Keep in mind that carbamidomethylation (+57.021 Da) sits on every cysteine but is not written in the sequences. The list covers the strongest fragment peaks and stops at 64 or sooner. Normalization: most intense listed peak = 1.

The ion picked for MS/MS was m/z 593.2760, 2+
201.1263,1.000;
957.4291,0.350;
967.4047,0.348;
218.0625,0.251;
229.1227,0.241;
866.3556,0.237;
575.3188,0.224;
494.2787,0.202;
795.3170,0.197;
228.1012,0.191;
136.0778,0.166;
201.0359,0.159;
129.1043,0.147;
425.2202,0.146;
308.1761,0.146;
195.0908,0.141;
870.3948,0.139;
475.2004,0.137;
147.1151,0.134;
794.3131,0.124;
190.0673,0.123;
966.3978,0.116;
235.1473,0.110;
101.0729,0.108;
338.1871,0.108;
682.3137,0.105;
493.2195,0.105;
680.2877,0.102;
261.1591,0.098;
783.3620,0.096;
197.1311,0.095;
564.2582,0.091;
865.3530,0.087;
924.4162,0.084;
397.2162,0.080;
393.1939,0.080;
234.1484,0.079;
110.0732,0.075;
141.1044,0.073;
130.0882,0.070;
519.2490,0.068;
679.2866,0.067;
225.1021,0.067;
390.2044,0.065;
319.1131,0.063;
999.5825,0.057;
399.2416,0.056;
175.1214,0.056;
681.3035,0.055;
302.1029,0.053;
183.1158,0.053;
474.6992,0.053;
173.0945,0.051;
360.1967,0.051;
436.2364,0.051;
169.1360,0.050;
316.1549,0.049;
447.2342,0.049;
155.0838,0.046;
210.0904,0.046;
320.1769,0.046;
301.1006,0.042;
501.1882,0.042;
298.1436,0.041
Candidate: DLSSTYEENK (very strong, 99%)
PTMs: none
Molecular formula: C49H76N12O22
Matched intensity: 35%
Bonds covered: 8 of 9
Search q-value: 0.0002
Taxon: Brochothrix thermosphacta
Observed mass: 1184.537 Da
Fragment annotation:
201.1263 → a2
957.4291 → y8
229.1227 → b2
136.0778 → immonium Y
129.1043 → y1-H2O
870.3948 → y7
147.1151 → y1
682.3137 → y5
261.1591 → y2
783.3620 → y6
130.0882 → y1-NH3
519.2490 → y4
390.2044 → y3
316.1549 → b3
298.1436 → b3-H2O

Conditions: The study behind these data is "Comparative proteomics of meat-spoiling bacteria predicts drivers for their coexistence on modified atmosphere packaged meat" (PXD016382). Proteolysis: trypsin. Mass spectrometer: Q Exactive HF-X. Fragmentation method: HCD.